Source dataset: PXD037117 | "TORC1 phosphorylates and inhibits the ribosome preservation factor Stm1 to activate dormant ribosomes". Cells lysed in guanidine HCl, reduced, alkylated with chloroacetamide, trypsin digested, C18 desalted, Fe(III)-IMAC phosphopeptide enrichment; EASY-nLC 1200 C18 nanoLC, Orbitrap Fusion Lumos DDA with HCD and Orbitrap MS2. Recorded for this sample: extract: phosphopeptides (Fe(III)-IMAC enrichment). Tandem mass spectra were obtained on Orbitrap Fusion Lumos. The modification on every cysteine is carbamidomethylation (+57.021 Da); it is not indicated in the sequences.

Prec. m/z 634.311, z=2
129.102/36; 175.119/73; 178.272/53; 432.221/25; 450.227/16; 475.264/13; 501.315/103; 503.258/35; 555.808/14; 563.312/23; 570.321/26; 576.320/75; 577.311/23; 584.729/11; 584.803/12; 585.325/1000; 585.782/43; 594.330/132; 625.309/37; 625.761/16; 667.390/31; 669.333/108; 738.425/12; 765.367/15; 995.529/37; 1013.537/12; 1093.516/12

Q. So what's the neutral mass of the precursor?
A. It is 1266.607 Da, since (m/z − 1.00728) × 2 gives that value.

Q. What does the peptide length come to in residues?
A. Its length is 11 residues.

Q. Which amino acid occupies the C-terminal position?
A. Arginine, symbol R.

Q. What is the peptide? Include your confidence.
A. SSTRAPS[+79.9663]PTKR
Certainty: 0.99
Alternatives: -

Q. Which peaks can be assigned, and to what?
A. 175.119 -> y_1, 501.315 -> y_4, 765.367 -> y_6, 432.221 -> b_4, 503.258 -> b_5, 1093.516 -> b_10, 667.390 -> y_6-98, 738.425 -> y_7-98, 669.333 -> b_7-98, 995.529 -> b_10-98, 475.264 -> a_5, 585.325 -> precursor-98^2+, 625.309 -> precursor-18^2+

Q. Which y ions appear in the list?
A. y1, y4 and y6.

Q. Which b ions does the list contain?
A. b4, b5 and b10.